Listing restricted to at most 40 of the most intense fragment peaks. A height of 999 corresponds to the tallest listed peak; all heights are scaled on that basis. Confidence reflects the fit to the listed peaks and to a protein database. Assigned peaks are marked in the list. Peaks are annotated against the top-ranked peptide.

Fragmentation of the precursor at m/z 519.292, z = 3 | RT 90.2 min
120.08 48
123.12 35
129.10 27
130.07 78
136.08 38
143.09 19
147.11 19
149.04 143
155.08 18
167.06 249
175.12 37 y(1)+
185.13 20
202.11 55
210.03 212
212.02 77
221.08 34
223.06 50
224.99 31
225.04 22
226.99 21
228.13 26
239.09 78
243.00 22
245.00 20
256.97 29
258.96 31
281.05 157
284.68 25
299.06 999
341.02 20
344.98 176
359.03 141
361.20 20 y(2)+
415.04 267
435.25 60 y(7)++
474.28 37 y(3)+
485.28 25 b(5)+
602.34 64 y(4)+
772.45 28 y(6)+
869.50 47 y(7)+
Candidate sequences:
* GSLNITTPGIQIWR (confidence 90%)
PTMs: none; Formula: C70H114N20O20; Calculated mass: 1554.8518 Da; Explained intensity: 9%; Cleavages seen: 7 of 13; Source protein: Villin-1 (Vil1, Q62468); Precursor neutral mass: 1554.854 Da; Order not shown by the fragments: G1-I5, G9-I10

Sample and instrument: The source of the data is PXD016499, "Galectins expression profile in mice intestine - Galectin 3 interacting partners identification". Taxonomy: Mus musculus. Sample details: strain: C57BL/6; material: jejunum enterocytes. Digestion: trypsin. Fragmentation was carried out by HCD.